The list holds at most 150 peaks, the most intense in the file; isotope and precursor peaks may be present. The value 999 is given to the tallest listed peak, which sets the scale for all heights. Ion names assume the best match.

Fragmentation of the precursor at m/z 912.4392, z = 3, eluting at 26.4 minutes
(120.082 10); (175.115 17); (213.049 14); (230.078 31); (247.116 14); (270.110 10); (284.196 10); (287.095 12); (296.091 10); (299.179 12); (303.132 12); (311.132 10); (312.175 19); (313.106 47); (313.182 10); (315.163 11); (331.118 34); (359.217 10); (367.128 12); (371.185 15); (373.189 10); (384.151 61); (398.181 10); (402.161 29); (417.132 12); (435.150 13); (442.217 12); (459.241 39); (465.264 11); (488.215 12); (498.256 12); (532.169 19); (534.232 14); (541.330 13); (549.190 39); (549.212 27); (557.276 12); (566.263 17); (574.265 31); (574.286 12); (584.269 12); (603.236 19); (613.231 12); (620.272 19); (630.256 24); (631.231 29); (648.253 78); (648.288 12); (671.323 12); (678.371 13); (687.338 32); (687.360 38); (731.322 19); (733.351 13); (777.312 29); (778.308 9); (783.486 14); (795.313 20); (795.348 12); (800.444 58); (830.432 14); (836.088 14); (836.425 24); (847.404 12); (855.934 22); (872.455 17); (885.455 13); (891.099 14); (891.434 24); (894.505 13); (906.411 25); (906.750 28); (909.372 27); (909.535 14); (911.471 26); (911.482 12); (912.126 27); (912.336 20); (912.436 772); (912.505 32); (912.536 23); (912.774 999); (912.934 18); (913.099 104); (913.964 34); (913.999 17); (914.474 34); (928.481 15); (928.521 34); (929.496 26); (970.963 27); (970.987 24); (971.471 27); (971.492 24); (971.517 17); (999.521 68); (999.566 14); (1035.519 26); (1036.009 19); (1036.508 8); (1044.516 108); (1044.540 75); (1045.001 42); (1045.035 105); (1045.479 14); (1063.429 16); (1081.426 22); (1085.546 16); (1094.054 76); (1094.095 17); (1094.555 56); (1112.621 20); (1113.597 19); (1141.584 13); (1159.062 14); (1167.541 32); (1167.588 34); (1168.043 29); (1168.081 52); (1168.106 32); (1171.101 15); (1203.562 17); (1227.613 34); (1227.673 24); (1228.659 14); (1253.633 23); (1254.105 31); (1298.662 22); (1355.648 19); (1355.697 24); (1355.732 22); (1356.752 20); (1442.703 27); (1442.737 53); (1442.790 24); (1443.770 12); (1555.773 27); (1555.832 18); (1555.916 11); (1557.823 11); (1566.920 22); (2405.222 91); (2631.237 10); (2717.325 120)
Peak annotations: 175.115 y1 +R | 312.175 y2 +H | 459.241 y3 +F | 574.265 y4 +D | 687.360 y5 +L | 800.444 y6 +L | 928.481 y7 +Q | 999.521 y8 +A | 1112.621 y9 +L | 1227.673 y10 +D | 1298.662 y11 +A | 1355.697 y12 +G | 678.371 y12(2+) | 1442.737 y13 +S | 1555.832 y14 +L | 885.455 y16(2+) +DV | 970.987 y18(2+) +NG | 1044.540 y19(2+) +F | 1094.054 y20(2+) +V | 1167.588 y21(2+) +M[Oxidation] | 2405.222 y22 +A | 1253.633 y23(2+) +T | 836.088 y23(3+) | 230.078 b2 +ND | 331.118 b3 +T | 402.161 b4 +A | 549.190 b5 +M[Oxidation] | 648.253 b6 +V | 795.348 b7 +F | 909.372 b8 +N | 1081.426 b10 +GD | 442.217 y3-NH3 | 1035.519 y19-H2O(2+) | 1085.546 y20-NH3(2+) | 1159.062 y21-NH3(2+) | 213.049 b2-NH3 | 313.106 b3-H2O | 384.151 b4-H2O | 532.169 b5-NH3 | 584.269 b6-CH4SO | 630.256 b6-H2O | 631.231 b6-NH3 | 777.312 b7-H2O | 1063.429 b10-H2O | 303.132 a3 | 620.272 a6 | 891.099 precursor-CH4SO(3+) | 906.411 precursor-H2O(3+) | 912.436 precursor(3+) | 287.095 int(NGD) | 313.182 int(LAQ) | 435.150 int(DTAM[Oxidation]) | 120.082 imm. F | 778.308 b7-H2O isotope | 836.425 y23(3+) isotope | 891.434 precursor-CH4SO(3+) isotope | 906.750 precursor-H2O(3+) isotope | 912.774 precursor(3+) isotope | 913.099 precursor(3+) 2nd isotope | 971.492 y18(2+) isotope | 1036.009 y19-H2O(2+) isotope | 1036.508 y19-H2O(2+) 2nd isotope | 1045.035 y19(2+) isotope | 1094.555 y20(2+) isotope | 1168.081 y21(2+) isotope | 1168.106 y21(2+) isotope | 1228.659 y10 isotope
Suggested sequence: NDTAM[Oxidation]VFNGDVLSGADLAQLLDFHR (confidence 99%)
Formula: C118H183N33O40S
Cleavages seen: 23 of 24
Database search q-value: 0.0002
Neutral mass: 2734.296 Da
Residues the ladder does not order: N1-D2

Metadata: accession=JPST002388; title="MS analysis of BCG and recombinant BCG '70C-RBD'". The sample: organism: Mycobacterium bovis BCG; medium: Sauton medium; extract: SDS-PAGE gel band, in-gel trypsin digest. Peptides were produced with trypsin as the protease. Mass spectrometer: TripleTOF 5600.